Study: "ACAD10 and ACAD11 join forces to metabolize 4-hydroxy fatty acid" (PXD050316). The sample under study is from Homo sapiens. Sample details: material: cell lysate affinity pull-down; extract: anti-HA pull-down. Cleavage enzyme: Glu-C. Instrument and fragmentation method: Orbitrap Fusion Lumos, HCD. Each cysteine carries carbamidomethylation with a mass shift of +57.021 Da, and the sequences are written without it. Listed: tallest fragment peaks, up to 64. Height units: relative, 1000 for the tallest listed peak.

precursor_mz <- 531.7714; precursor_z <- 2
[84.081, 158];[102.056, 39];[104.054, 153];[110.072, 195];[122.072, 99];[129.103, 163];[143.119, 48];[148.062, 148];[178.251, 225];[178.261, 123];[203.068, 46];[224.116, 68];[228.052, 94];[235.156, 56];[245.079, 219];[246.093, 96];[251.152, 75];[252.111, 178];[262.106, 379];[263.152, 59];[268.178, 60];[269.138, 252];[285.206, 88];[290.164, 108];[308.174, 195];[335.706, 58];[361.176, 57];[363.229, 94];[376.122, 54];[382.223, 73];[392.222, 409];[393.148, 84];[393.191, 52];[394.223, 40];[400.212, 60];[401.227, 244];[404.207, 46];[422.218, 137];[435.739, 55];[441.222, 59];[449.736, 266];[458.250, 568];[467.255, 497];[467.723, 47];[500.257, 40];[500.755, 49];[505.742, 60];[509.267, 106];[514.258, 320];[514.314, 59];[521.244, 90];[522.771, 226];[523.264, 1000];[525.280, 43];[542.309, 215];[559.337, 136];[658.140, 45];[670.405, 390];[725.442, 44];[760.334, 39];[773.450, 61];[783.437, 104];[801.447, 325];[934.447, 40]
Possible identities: {"KRQEKMNE": "99%"}
Modified residues: none | Chemical formula: C42H75N15O15S | Theoretical neutral mass: 1061.5288 Da | Explained intensity: 58% | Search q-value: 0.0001 | From protein: U3 small nucleolar ribonucleoprotein protein MPP10 (MPHOSPH10, O00566) | Protein's organism: Homo sapiens | Precursor neutral mass: 1061.528 Da | Order not fixed by the main ion series: Q3-E4
Peak assignments:
mz,ion
84.081,immonium K-NH3
102.056,immonium E
104.054,immonium M
148.062,y1
245.079,y2-NH3
246.093,int(MN)
262.106,y2
268.178,b2-NH3
285.206,b2
335.706,b5++
376.122,y3-NH3
392.222,b6-H2O++
393.148,y3
401.227,b6++
449.736,b7-NH3++
458.250,b7++
514.314,a4
521.244,y4
522.771,precursor-H2O++
523.264,precursor-NH3++
525.280,b4-NH3
542.309,b4
670.405,b5
760.334,y6-H2O
773.450,a6
783.437,b6-H2O
801.447,b6
934.447,y7